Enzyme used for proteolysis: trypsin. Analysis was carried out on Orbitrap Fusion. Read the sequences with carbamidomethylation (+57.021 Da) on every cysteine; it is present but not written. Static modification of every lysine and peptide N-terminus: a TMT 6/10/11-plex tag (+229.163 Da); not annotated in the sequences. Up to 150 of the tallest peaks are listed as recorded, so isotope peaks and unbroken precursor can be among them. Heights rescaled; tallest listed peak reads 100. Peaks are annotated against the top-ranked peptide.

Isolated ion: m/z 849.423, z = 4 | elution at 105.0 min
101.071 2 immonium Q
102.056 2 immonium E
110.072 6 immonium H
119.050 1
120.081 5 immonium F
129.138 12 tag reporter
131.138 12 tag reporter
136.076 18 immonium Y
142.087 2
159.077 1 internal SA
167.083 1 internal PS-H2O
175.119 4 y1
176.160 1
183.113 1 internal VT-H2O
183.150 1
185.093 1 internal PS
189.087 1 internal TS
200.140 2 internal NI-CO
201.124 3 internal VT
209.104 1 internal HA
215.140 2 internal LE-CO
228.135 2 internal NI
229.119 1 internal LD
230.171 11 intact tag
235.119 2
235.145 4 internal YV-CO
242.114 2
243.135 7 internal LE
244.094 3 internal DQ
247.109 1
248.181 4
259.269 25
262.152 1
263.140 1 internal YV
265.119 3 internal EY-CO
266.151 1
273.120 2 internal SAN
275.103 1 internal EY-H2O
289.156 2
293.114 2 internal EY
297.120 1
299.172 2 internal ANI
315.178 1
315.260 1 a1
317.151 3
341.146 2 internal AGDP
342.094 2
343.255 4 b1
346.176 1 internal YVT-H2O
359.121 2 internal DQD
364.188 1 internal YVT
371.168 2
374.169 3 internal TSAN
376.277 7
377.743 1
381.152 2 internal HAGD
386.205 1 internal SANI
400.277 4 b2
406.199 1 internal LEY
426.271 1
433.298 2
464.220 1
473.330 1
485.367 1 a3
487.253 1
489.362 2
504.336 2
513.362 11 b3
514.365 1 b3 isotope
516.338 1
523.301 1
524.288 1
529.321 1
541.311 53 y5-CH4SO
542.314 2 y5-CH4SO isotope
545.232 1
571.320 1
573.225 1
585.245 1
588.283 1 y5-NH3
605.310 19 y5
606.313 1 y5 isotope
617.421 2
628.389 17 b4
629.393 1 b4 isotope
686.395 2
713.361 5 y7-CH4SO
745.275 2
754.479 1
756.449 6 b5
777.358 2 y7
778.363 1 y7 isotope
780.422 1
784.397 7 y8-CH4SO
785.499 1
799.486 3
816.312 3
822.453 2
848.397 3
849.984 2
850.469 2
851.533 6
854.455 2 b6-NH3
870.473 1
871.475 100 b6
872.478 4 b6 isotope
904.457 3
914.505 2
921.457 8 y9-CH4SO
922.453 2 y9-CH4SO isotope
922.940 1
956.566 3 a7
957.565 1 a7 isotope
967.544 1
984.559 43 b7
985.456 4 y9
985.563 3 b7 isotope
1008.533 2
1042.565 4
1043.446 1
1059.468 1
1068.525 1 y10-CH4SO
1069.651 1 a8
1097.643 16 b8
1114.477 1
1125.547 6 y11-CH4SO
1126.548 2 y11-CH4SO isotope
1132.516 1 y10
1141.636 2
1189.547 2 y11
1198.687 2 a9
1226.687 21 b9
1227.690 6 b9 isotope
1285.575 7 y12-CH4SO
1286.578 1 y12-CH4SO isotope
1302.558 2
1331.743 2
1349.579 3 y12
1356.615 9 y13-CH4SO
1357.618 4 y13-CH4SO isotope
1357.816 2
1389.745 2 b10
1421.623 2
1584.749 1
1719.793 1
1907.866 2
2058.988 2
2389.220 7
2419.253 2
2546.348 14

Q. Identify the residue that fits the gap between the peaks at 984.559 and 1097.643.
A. The distance between the peaks is 113.084, which fits the residue mass of leucine or isoleucine (L/I), 113.084.

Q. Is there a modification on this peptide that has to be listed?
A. Yes, specifically oxidation on M28.

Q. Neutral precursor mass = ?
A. The calculation (m/z − 1.00728) × 4 returns 3393.663 Da.

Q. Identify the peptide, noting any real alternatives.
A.
- IGLDQDILEYVTSANIACGFHAGDPSVM(ox)R (99%)

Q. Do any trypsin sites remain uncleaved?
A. No.